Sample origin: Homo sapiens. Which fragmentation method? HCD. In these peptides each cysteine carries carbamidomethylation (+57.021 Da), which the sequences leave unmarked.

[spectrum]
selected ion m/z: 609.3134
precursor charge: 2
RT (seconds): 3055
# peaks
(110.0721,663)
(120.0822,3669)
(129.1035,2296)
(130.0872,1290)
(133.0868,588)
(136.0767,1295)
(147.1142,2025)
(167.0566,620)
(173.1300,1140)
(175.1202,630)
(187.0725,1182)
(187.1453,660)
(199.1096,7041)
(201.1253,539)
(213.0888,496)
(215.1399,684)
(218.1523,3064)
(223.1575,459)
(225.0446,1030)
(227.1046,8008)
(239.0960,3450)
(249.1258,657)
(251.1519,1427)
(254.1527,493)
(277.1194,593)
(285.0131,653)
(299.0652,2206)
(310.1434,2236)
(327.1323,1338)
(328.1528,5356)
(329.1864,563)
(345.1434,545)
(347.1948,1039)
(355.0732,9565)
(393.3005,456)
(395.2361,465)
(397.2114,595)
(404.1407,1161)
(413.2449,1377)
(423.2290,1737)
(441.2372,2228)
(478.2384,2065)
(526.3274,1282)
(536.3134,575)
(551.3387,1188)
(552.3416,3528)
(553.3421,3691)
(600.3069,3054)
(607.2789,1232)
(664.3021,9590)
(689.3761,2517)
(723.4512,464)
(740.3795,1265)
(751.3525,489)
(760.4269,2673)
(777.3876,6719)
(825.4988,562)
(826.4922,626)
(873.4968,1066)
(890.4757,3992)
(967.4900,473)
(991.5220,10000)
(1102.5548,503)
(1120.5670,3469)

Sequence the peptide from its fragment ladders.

Precursor (2+) at m/z 609.3134: neutral mass 1216.612 Da.

y fragments, read from the C-terminus, starting with one water and one proton (19.018):
y1 147.1142: +128.0964 = K
y2 218.1523: +71.0381 = A
y3 347.1948: +129.0425 = E
y4 478.2384: +131.0436 = M
y5 607.2789: +129.0405 = E
y6 664.3021: +57.0232 = G
y7 777.3876: +113.0855 = L/I
y8 890.4757: +113.0881 = L/I
y9 991.5220: +101.0463 = T
y10 1120.5670: +129.0450 = E
Spacing between the final y ion and MH+: 97.05 = P

In the b series, reading runs from the N-terminus and begins at a proton (1.007):
b2 227.1046: +226.0973 = possibly E + P
b3 328.1528: +101.0482 = T
b4 441.2372: +113.0844 = L/I
b? 740.3795: +299.1423 = a gap of unknown composition

Matched peptide: PETLLGEMEAK. Calculated mass: 1216.601 Da. These steps cannot tell L from I.

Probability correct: 99%
Fragment ions:
| m/z | ion |
|---|---|
| 991.52 | y9 |
| 664.30 | y6 |
| 227.10 | b2 |
| 199.11 | a2 |
| 777.39 | y7 |
| 328.15 | b3 |
| 890.48 | y8 |
| 1120.57 | y10 |
| 218.15 | y2 |
| 600.31 | parent-H2O++ |
| 129.10 | y1-H2O |
| 310.14 | b3-H2O |
| 441.24 | b4 |
| 478.24 | y4 |
| 147.11 | y1 |
| 423.23 | b4-H2O |
| 413.24 | a4 |
| 130.09 | y1-NH3 |
| 740.38 | b7 |
| 607.28 | y5 |
| 187.07 | int. GE |
| 347.19 | y3 |
| 215.14 | int. TL |
| 187.15 | int. TL-CO |
| 536.31 | b5-H2O |
| 329.19 | y3-H2O |
| 201.13 | y2-NH3 |
| 1102.55 | y10-H2O |